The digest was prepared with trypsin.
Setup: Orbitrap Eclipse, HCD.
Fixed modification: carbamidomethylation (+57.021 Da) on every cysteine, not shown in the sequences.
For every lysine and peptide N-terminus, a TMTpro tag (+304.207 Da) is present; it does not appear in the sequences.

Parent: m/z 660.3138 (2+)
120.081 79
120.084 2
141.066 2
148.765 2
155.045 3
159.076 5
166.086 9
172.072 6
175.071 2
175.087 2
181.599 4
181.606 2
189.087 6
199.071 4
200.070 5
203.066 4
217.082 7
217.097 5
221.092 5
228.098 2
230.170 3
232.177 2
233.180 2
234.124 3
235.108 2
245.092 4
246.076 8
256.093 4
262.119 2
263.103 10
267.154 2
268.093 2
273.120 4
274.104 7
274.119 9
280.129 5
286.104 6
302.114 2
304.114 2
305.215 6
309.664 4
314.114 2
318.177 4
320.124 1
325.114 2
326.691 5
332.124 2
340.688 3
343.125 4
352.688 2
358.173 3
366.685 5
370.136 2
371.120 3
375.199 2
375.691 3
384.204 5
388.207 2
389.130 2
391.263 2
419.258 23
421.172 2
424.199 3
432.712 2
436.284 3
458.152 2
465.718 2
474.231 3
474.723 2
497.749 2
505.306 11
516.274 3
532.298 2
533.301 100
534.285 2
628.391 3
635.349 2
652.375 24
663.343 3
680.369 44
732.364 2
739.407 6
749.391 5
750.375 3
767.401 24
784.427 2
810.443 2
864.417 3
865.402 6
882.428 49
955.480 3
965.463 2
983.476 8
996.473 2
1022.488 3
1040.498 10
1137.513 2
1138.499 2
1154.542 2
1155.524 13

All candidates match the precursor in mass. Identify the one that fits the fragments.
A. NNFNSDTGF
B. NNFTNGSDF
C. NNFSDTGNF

The peptide is NNFSDTGNF (C). The b and y ions that match come to 6 for A, 5 for B and 10 for C.

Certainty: confident
Peak annotations: 166.086 = y1, 280.129 = y2, 419.258 = b1, 533.301 = b2, 680.369 = b3, 767.401 = b4, 882.428 = b5, 983.476 = b6, 1040.498 = b7, 1154.542 = b8, 262.119 = y2-H2O, 263.103 = y2-NH3, 320.124 = y3-NH3, 421.172 = y4-NH3, 516.274 = b2-NH3, 663.343 = b3-NH3, 749.391 = b4-H2O, 750.375 = b4-NH3, 864.417 = b5-H2O, 865.402 = b5-NH3, 965.463 = b6-H2O, 1022.488 = b7-H2O, 1137.513 = b8-NH3, 391.263 = a1, 505.306 = a2, 652.375 = a3, 739.407 = a4, 955.480 = a6, 141.066 = internal-TG-H2O, 159.076 = internal-TG, 172.072 = internal-GN, 175.071 = internal-SD-CO, 189.087 = internal-DT-CO, 199.071 = internal-DT-H2O, 203.066 = internal-SD, 217.082 = internal-DT, 217.097 = internal-FS-H2O, 235.108 = internal-FS, 256.093 = internal-DTG-H2O, 273.120 = internal-TGN, 274.104 = internal-DTG, 286.104 = internal-SDT-H2O, 304.114 = internal-SDT, 120.081 = F immonium, 305.215 = intact tag